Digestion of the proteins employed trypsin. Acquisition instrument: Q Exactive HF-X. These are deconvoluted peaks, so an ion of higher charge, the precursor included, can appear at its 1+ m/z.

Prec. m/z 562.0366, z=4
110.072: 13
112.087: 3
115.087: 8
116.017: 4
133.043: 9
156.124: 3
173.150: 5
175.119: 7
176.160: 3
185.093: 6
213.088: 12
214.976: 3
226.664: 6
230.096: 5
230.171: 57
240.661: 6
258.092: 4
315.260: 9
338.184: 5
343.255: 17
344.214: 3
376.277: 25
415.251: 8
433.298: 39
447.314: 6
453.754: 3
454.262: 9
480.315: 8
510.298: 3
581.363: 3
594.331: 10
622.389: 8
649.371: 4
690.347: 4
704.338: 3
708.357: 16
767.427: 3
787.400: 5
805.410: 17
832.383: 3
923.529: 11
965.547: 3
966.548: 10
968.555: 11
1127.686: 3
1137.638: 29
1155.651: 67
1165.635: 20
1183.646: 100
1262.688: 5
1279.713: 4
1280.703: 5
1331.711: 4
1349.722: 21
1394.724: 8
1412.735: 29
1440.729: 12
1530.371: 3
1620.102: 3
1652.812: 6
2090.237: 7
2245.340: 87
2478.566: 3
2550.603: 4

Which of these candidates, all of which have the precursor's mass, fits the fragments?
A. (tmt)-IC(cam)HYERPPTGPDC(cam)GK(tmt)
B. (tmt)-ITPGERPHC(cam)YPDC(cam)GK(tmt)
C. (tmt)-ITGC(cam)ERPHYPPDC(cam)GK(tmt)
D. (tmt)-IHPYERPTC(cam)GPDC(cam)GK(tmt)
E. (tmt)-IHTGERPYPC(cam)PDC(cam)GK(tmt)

Option E.

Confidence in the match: 0.99
Fragment matches:
- y1 +K(tmt), 376.28
- y2 +G, 433.30
- y4 +DC(cam), 708.36
- y5 +P, 805.41
- b1 +(tmt)-I, 343.26
- b2 +H, 480.32
- b2^2, 240.66
- b3 +T, 581.36
- b5 +GE, 767.43
- b6 +R, 923.53
- b8 +PY, 1183.65
- b9 +P, 1280.70
- b10 +C(cam), 1440.73
- b12 +PD, 1652.81
- y4-H2O, 690.35
- y5-H2O, 787.40
- b6-NH3^2, 453.75
- b8-H2O, 1165.64
- b9-H2O, 1262.69
- a1, 315.26
- a8, 1155.65
- a10, 1412.74
- immonium H, 110.07
- immonium R-NH3, 112.09
- immonium C(cam), 133.04
- cleaved tag, 230.17